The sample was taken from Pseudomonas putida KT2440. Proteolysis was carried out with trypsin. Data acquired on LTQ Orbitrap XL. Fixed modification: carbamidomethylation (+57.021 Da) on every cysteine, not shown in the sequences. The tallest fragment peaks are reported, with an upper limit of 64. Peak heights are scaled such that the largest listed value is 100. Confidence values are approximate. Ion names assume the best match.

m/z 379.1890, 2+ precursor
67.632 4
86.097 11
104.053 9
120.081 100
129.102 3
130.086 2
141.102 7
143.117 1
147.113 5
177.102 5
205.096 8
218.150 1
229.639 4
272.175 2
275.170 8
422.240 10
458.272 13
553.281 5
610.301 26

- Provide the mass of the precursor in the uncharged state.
  Neutral mass = 2 × (m/z − 1.00728) = 756.363 Da.

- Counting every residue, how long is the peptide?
  The peptide is 7 residues long.

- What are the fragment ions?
  104.05 (immonium M), 120.08 (immonium F), 129.10 (y(1)-H2O), 130.09 (y(1)-NH3), 147.11 (y(1)), 177.10 (a(2)), 205.10 (b(2)), 218.15 (y(2)), 275.17 (y(3)), 422.24 (y(4)), 553.28 (y(5)), 610.30 (y(6))

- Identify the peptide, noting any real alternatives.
  - FGMFGAK: firm, 99%

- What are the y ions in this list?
  y1, y2, y3, y4, y5 and y6.

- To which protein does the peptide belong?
  Large ribosomal subunit protein bL31 (rpmE, Q88CU3), residues 64 to 70.

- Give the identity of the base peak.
  The identity of the m/z 120.081 peak is immonium F: the immonium ion of phenylalanine.